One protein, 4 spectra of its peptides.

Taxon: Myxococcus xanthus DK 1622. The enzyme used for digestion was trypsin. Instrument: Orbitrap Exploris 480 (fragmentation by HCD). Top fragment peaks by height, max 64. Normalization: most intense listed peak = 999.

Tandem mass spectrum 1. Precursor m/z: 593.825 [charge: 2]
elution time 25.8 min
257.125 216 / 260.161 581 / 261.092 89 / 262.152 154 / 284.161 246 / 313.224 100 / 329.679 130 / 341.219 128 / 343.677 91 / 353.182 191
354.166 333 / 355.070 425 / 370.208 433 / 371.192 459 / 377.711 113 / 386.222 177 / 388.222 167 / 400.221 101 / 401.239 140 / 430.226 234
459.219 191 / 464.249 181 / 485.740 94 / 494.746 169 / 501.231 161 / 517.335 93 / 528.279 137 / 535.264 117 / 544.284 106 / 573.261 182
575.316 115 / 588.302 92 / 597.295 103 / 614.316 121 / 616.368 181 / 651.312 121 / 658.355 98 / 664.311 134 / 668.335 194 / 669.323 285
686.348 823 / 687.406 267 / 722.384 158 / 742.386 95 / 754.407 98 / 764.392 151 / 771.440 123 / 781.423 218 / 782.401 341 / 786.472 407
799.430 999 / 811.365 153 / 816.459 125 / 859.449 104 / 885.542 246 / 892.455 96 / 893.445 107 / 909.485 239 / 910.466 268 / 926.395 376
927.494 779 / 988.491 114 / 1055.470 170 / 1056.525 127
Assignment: GKTGDNLLQQL - secure, 99%
What each peak is: 257.125 internal QQ, 260.161 y(2), 341.219 internal NLL, 343.677 b(7)++, 370.208 y(3)-H2O, 371.192 y(3)-NH3, 388.222 y(3), 400.221 b(8)++, 459.219 b(5), 464.249 b(9)++, 528.279 b(10)++, 573.261 b(6), 658.355 a(7), 668.335 b(7)-H2O, 669.323 b(7)-NH3, 686.348 b(7), 771.440 a(8), 781.423 b(8)-H2O, 782.401 b(8)-NH3, 799.430 b(8), 909.485 b(9)-H2O, 910.466 b(9)-NH3, 927.494 b(9)

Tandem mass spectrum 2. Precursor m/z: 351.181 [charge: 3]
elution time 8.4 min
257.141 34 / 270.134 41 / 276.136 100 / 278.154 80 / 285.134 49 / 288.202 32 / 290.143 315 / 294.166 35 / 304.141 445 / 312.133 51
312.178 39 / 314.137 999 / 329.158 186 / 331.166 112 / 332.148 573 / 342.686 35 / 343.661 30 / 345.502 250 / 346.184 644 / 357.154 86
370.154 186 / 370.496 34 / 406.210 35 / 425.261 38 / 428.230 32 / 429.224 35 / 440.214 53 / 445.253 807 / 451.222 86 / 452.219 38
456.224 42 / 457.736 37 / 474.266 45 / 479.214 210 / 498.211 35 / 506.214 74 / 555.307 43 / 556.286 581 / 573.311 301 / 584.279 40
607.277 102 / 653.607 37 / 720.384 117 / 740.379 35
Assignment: HGHFQVNGR - probable, 90%
What each peak is: 257.141 internal HF-CO, 276.136 internal FQ, 285.134 internal HF, 304.141 b(5)++, 314.137 b(3)-H2O, 329.158 y(3)-NH3, 332.148 b(3), 345.502 parent-NH3+++, 346.184 y(3), 428.230 y(4)-NH3, 429.224 y(7)++, 445.253 y(4), 451.222 a(4), 457.736 y(8)++, 479.214 b(4), 556.286 y(5)-NH3, 573.311 y(5), 607.277 b(5), 720.384 y(6)

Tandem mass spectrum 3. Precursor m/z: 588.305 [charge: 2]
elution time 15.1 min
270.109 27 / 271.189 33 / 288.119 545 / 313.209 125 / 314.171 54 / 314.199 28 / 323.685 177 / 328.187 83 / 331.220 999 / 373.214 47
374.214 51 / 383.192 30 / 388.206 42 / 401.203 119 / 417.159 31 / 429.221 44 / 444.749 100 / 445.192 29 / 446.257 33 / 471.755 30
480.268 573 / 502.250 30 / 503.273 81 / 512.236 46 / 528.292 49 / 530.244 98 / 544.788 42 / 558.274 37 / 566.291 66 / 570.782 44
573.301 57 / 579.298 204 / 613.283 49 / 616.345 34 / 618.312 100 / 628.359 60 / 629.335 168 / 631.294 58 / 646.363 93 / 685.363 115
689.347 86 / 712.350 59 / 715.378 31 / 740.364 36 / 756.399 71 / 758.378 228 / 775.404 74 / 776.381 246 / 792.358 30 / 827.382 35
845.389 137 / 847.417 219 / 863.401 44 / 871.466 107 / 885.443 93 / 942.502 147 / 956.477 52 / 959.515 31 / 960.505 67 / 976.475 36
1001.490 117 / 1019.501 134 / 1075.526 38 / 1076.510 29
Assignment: SEALETVDRR - secure, 99%
What each peak is: 270.109 b(3)-H2O, 288.119 b(3), 313.209 y(2)-H2O, 314.171 internal EAL, 323.685 y(5)++, 331.220 y(2), 383.192 b(4)-H2O, 388.206 y(6)++, 401.203 b(4), 429.221 y(3)-NH3, 444.749 y(7)++, 445.192 internal ETVD, 471.755 y(8)-NH3++, 480.268 y(8)++, 502.250 a(5), 512.236 b(5)-H2O, 528.292 y(4)-NH3, 530.244 b(5), 544.788 y(9)++, 579.298 parent-H2O++, 613.283 b(6)-H2O, 629.335 y(5)-NH3, 631.294 b(6), 646.363 y(5), 712.350 b(7)-H2O, 758.378 y(6)-NH3, 775.404 y(6), 827.382 b(8)-H2O, 845.389 b(8), 871.466 y(7)-NH3, 942.502 y(8)-NH3, 1001.490 b(9)

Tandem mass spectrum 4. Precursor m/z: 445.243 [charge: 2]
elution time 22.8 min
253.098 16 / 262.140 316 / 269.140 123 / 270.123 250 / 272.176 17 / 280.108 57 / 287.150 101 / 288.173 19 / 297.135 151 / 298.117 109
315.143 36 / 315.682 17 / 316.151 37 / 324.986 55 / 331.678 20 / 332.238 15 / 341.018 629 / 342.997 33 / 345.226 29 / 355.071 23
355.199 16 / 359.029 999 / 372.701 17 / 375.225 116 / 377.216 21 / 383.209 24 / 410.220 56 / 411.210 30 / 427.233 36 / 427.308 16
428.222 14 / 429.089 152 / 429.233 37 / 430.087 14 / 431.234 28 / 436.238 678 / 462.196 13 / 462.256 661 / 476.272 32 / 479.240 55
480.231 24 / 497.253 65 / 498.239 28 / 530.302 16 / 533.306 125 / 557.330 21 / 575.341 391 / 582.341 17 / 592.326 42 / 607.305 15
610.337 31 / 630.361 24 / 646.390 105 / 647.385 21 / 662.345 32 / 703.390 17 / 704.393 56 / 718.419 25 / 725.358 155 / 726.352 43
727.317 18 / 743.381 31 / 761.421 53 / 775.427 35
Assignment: QWISLDK - secure, 99%
What each peak is: 262.140 y(2), 287.150 a(2), 288.173 y(5)++, 297.135 b(2)-H2O, 298.117 b(2)-NH3, 315.143 b(2), 316.151 internal SLD, 372.701 y(6)-NH3++, 375.225 y(3), 410.220 b(3)-H2O, 429.233 internal ISLD, 436.238 parent-H2O++, 462.256 y(4), 497.253 b(4)-H2O, 498.239 b(4)-NH3, 557.330 y(5)-H2O, 575.341 y(5), 610.337 b(5)-H2O, 725.358 b(6)-H2O, 726.352 b(6)-NH3, 743.381 b(6), 761.421 y(6)

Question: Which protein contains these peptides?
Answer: Small ribosomal subunit protein uS4A (rpsD1, Q1D749).

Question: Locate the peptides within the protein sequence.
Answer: GKTGDNLLQQL (86-96), HGHFQVNGR (122-130), SEALETVDRR (158-167), QWISLDK (171-177).

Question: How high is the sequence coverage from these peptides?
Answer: 37 of the 208 residues, or 18%.